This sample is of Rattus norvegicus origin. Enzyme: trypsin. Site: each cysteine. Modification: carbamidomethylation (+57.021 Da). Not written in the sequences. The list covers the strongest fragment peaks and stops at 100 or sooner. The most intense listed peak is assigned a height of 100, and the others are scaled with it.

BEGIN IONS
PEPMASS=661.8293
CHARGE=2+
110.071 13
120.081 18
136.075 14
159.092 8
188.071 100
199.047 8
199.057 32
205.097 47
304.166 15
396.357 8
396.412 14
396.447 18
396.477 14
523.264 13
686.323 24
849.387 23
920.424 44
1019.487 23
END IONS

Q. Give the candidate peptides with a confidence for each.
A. INSAHYYAVVW
Probability correct: 0.99

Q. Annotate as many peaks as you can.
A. 205.097 y1 | 304.166 y2 | 523.264 b5 | 686.323 b6 | 849.387 b7 | 920.424 b8 | 1019.487 b9 | 110.071 imm(H) | 136.075 imm(Y) | 159.092 imm(W)